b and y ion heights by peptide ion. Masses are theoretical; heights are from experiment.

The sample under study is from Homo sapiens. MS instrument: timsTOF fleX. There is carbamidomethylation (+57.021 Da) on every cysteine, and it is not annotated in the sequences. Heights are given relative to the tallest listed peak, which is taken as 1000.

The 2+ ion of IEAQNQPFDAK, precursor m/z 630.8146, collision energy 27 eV
577.298 (1000) y5+
819.400 (497) y7+
1018.495 (374) y9+
684.331 (356) b6+
947.458 (321) y8+
705.357 (249) y6+
556.273 (221) b5+
218.150 (177) y2+
314.171 (168) b3+
781.384 (160) b7+
928.452 (156) b8+
1043.479 (151) b9+
480.245 (139) y4+
333.177 (132) y3+
243.134 (126) b2+
1114.516 (114) b10+
442.230 (93) b4+
1147.538 (79) y10+

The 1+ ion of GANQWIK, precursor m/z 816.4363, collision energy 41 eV
670.331 (1000) b6+
557.247 (977) b5+
446.276 (599) y3+
243.109 (583) b3+
371.167 (567) b4+
574.335 (551) y4+
688.378 (472) y5+

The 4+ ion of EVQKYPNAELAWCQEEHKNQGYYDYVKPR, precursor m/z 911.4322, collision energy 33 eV
485.272 (1000) b4+
530.259 (699) b9++
648.335 (537) b5+
940.489 (521) y7+
1357.127 (439) y21++
1103.552 (431) y8+
1243.632 (350) b11+
1160.573 (309) y9+

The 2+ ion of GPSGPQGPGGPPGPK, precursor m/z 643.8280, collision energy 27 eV
398.240 (1000) y4+
763.410 (908) y9+
495.293 (759) y5+
524.246 (724) b6+
552.314 (709) y6+
301.187 (610) y3+
706.388 (603) y8+
609.336 (560) y7+
735.342 (518) b9+
988.521 (475) y11+
1140.543 (426) b14+
1132.575 (397) y13+
792.363 (354) b10+
889.416 (333) b11+
891.468 (312) y10+
1045.542 (298) y12+
581.268 (241) b7+
1043.490 (64) b13+

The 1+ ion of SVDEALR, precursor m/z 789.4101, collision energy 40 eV
288.203 (1000) y2+
431.177 (942) b4+
488.283 (841) y4+
359.240 (826) y3+
615.298 (812) b6+
502.214 (464) b5+

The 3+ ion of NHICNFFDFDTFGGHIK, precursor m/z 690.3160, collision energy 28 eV
706.290 (1000) b11++
933.404 (740) b7+
568.772 (692) y10++
961.918 (635) b16++
525.224 (625) b4+
759.415 (625) y7+
1136.537 (539) y10+
658.367 (510) y6+
511.299 (452) y5+
786.335 (433) b6+
1021.510 (423) y9+
1048.431 (375) b8+
874.442 (96) y8+